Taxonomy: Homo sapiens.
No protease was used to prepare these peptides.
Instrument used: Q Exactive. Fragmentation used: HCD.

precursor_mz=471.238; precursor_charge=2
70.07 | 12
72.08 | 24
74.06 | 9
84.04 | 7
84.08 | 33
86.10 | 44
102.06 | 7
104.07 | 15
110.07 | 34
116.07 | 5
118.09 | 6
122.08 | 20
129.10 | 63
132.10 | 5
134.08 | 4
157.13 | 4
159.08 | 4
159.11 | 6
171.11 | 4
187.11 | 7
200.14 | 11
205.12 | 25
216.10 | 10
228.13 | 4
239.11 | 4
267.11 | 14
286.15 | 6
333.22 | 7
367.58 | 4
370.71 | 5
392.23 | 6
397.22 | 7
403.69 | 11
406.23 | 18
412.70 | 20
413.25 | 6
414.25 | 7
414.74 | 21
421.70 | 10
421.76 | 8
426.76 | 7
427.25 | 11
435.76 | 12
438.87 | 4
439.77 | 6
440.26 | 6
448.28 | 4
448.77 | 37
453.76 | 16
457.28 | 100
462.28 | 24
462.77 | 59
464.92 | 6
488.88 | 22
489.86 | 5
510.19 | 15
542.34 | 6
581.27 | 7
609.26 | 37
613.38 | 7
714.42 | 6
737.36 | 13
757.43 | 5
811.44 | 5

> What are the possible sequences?
HENEVKSV
Probability: 0.99

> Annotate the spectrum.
{"72.08": "imm. V", "84.04": "imm. E-H2O", "84.08": "imm. K-NH3", "102.06": "imm. E", "110.07": "imm. H", "118.09": "y1+", "187.11": "y2-H2O+", "205.12": "y2+", "239.11": "a2+", "267.11": "b2+", "333.22": "y3+", "403.69": "b7-H2O++", "412.70": "b7++", "510.19": "b4+", "581.27": "a5+", "609.26": "b5+", "737.36": "b6+"}

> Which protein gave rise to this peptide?
Probable cytosolic iron-sulfur protein assembly protein CIAO1 (CIAO1, O76071), residues 104 to 111.

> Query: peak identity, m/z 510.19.
Assignment for m/z 510.19: b4+, i.e. the first 4 residues (HENE), charge 1+.

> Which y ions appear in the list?
y1, y2 and y3.

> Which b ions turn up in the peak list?
b2, b4, b5, b6 and b7.